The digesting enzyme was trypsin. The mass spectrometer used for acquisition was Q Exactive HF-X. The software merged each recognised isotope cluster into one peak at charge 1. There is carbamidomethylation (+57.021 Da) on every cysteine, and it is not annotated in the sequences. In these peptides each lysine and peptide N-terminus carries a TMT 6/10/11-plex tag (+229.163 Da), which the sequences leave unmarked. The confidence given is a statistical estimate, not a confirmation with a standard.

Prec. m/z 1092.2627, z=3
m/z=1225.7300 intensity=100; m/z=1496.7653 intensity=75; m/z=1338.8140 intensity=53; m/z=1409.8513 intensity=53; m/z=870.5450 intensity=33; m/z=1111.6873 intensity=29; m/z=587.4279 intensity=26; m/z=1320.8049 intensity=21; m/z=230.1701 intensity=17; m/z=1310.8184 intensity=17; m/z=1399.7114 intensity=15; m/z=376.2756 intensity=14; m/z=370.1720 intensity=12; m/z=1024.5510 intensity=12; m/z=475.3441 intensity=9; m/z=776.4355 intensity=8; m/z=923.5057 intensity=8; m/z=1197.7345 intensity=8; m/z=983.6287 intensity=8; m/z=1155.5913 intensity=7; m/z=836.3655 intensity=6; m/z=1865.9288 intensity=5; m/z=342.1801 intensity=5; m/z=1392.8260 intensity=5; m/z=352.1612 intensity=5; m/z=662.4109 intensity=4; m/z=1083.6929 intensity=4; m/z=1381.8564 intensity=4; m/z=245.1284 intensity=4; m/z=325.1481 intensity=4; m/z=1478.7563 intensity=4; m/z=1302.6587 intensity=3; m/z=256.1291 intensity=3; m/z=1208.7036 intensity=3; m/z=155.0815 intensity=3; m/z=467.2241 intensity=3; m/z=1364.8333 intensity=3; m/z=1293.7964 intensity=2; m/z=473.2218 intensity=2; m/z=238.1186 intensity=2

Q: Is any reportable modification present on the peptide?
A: The answer is no.

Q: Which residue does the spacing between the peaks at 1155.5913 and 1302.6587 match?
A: The residue matching the gap of 147.0674 is phenylalanine (F), residue mass 147.0684.

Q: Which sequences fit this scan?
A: KPADLQNLAPGTNPPFMTFDGEVK
ID confidence: firm, 99%

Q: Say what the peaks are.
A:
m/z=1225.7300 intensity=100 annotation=b7; m/z=1496.7653 intensity=75 annotation=y11; m/z=1338.8140 intensity=53 annotation=b8; m/z=1409.8513 intensity=53 annotation=b9; m/z=870.5450 intensity=33 annotation=b4; m/z=1111.6873 intensity=29 annotation=b6; m/z=587.4279 intensity=26 annotation=b1; m/z=1320.8049 intensity=21 annotation=b8-H2O; m/z=230.1701 intensity=17 annotation=cleaved tag; m/z=1310.8184 intensity=17 annotation=a8; m/z=1399.7114 intensity=15 annotation=y10; m/z=376.2756 intensity=14 annotation=y1; m/z=370.1720 intensity=12 annotation=PGTN internal; m/z=1024.5510 intensity=12 annotation=y7; m/z=475.3441 intensity=9 annotation=y2; m/z=776.4355 intensity=8 annotation=y5; m/z=923.5057 intensity=8 annotation=y6; m/z=1197.7345 intensity=8 annotation=a7; m/z=983.6287 intensity=8 annotation=b5; m/z=1155.5913 intensity=7 annotation=y8; m/z=836.3655 intensity=6 annotation=unknown; m/z=1865.9288 intensity=5 annotation=y15; m/z=342.1801 intensity=5 annotation=PPF internal; m/z=1392.8260 intensity=5 annotation=b9-NH3; m/z=352.1612 intensity=5 annotation=unknown; m/z=662.4109 intensity=4 annotation=unknown; m/z=1083.6929 intensity=4 annotation=a6; m/z=1381.8564 intensity=4 annotation=a9; m/z=245.1284 intensity=4 annotation=PF internal; m/z=325.1481 intensity=4 annotation=unknown; m/z=1478.7563 intensity=4 annotation=y11-H2O; m/z=1302.6587 intensity=3 annotation=y9; m/z=256.1291 intensity=3 annotation=PGT internal; m/z=1208.7036 intensity=3 annotation=b7-NH3; m/z=155.0815 intensity=3 annotation=PG internal; m/z=467.2241 intensity=3 annotation=PGTNP internal; m/z=1364.8333 intensity=3 annotation=unknown; m/z=1293.7964 intensity=2 annotation=unknown; m/z=473.2218 intensity=2 annotation=PPFM internal; m/z=238.1186 intensity=2 annotation=PGT-H2O internal

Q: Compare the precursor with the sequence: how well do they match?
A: Theory gives m/z 1092.2631; the error is then -0.4 ppm.